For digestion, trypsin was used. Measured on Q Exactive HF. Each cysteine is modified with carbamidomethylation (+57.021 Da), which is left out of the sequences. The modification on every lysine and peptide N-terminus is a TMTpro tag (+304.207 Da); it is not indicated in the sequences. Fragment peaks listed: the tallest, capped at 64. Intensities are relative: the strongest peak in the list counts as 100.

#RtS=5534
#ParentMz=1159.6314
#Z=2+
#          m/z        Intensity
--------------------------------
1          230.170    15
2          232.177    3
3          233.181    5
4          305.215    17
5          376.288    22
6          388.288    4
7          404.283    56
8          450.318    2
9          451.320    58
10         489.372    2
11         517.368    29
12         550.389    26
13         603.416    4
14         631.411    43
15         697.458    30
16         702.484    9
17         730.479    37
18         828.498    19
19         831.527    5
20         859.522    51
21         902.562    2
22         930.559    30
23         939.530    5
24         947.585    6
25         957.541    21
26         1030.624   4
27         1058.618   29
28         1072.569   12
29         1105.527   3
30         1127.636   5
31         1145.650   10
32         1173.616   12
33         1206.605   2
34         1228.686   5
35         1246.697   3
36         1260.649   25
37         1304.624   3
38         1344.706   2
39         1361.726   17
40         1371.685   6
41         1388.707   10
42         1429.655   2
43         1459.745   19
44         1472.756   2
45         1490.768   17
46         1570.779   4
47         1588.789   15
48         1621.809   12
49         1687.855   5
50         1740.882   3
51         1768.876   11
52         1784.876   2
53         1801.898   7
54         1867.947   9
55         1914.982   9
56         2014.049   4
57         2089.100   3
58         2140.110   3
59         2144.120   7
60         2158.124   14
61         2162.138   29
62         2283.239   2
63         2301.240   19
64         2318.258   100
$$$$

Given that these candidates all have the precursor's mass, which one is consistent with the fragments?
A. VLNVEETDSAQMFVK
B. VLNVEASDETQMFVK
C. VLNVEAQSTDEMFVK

Choose C, VLNVEAQSTDEMFVK. The b and y ion matches total 18 for A, 20 for B and 28 for C.

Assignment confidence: very strong
Annotated peaks: 305.215 (cleaved tag), 376.288 (a1), 404.283 (b1), 451.320 (y1), 489.372 (a2), 517.368 (b2), 550.389 (y2), 603.416 (a3), 631.411 (b3), 697.458 (y3), 702.484 (a4), 730.479 (b4), 828.498 (y4), 831.527 (a5), 859.522 (b5), 902.562 (a6), 930.559 (b6), 939.530 (y5-H2O), 957.541 (y5), 1030.624 (a7), 1058.618 (b7), 1072.569 (y6), 1127.636 (b8-H2O), 1145.650 (b8), 1173.616 (y7), 1228.686 (b9-H2O), 1246.697 (b9), 1260.649 (y8), 1344.706 (b10-NH3), 1361.726 (b10), 1371.685 (y9-NH3), 1388.707 (y9), 1459.745 (y10), 1472.756 (b11-H2O), 1490.768 (b11), 1570.779 (y11-H2O), 1588.789 (y11), 1621.809 (b12), 1687.855 (y12), 1740.882 (a13), 1768.876 (b13), 1784.876 (y13-NH3), 1801.898 (y13), 1867.947 (b14), 1914.982 (y14), 2318.258 (p)